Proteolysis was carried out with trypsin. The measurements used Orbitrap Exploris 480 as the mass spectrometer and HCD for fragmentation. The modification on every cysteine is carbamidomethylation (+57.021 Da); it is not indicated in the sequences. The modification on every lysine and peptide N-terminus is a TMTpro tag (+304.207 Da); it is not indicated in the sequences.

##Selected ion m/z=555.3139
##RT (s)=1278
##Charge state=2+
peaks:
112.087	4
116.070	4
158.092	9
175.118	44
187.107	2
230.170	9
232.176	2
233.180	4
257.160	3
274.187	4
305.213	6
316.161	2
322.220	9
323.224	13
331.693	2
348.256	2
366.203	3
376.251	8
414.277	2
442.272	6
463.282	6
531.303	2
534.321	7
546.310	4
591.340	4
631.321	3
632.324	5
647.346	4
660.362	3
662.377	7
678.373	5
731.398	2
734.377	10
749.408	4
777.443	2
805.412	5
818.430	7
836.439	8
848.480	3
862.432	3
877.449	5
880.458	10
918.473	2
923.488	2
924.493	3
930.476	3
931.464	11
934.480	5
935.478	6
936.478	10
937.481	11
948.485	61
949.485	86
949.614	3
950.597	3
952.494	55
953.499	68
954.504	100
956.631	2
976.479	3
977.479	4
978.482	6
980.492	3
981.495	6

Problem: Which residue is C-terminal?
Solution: The residue is arginine (R).

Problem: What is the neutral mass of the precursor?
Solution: Neutral mass = 2 × (m/z − 1.00728) = 1108.613 Da.

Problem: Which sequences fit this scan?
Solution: ASAQSSVR
Certainty: 99%

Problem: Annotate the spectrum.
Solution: 112.087: imm R-NH3; 158.092: y1-NH3; 175.118: y1; 257.160: y2-NH3; 274.187: y2; 305.213: tag ion; 348.256: a1; 376.251: b1; 463.282: b2; 534.321: b3; 546.310: precursor-H2O++; 647.346: y6; 662.377: b4; 731.398: b5-H2O; 734.377: y7; 749.408: b5; 818.430: b6-H2O; 836.439: b6